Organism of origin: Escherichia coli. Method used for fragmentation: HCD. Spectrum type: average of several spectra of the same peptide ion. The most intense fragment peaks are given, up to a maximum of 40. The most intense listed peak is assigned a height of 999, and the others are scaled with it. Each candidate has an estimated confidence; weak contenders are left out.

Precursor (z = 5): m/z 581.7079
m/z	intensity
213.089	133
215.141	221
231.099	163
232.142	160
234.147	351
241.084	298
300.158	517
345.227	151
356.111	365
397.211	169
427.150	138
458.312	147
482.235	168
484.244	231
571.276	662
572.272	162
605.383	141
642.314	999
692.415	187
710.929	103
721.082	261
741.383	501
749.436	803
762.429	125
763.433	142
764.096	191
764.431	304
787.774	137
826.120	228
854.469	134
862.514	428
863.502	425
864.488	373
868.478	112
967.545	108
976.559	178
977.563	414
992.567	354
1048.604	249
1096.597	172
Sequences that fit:
- GLEEDAEGLRAFAALHKELIVASSYSK, near certain
Mods: none
Intensity explained: 46%
Peak labels:
213.089	133	?
215.141	221	?
231.099	163	?
232.142	160	?
234.147	351	y2
241.084	298	?
300.158	517	b3
345.227	151	?
356.111	365	?
397.211	169	y3
427.150	138	?
458.312	147	?
482.235	168	?
484.244	231	y4
571.276	662	y5
572.272	162	y5 13C
605.383	141	?
642.314	999	y6
692.415	187	?
710.929	103	?
721.082	261	y20 3+
741.383	501	y7
749.436	803	?
762.429	125	?
763.433	142	?
764.096	191	y21 3+
764.431	304	y14-H2O 2+
787.774	137	y22 3+
826.120	228	y23 3+
854.469	134	y8
862.514	428	?
863.502	425	?
864.488	373	?
868.478	112	?
967.545	108	y9
976.559	178	?
977.563	414	?
992.567	354	?
1048.604	249	?
1096.597	172	y10